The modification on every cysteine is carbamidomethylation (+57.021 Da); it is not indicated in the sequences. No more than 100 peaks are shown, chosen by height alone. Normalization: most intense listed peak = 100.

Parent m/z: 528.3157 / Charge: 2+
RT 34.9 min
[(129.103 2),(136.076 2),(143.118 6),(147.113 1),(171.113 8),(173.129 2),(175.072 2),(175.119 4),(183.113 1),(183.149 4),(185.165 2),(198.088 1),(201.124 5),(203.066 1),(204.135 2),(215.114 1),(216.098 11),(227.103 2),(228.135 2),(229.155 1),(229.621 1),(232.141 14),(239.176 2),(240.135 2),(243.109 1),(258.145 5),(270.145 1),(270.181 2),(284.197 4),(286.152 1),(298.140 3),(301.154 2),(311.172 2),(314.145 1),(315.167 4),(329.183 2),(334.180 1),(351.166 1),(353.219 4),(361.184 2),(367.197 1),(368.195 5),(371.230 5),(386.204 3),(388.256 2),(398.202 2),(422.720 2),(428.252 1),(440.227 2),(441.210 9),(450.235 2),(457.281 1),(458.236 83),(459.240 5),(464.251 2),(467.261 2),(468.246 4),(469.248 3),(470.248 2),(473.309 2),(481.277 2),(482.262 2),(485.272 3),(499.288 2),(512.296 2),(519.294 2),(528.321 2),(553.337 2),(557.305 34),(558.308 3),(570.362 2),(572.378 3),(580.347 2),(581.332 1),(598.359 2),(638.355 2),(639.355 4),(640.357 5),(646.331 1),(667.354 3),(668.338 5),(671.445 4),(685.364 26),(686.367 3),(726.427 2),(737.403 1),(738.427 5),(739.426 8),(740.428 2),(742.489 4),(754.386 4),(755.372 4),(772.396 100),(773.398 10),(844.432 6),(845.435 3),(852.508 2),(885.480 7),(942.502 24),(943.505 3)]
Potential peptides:
  AGGGAAVVLNVK (confidence 90%)
Modified residues: none
Formula: C46H82N14O14
Mass error: +3.2 ppm
Share of listed intensity explained: 4%
Order not shown by the fragments: A1-G4, L9-V11
Matched peaks:
ion	m/z
y1	147.113
y4	473.309
y5	572.378
y6	671.445
y7	742.489
b4	243.109
b5	314.145
y1-H2O	129.103
y2-NH3	229.155
a4	215.114
a5	286.152
Probably co-isolated: LGISQVPEGR [z=2] - b2 171.113, y1 175.119, y2 232.141, b3 284.197, y3 361.184, b4 371.230, y4 458.236, b5 499.288, y5 557.305, b6 598.359, y6 685.364, y7 772.396, y8 885.480, y9 942.502

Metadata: The sample was taken from Moorella thermoacetica ATCC 39073. Sample details: strain: ATCC 39073. The proteins had been digested by trypsin. Mass spectrometer Orbitrap Fusion Lumos, fragmentation HCD.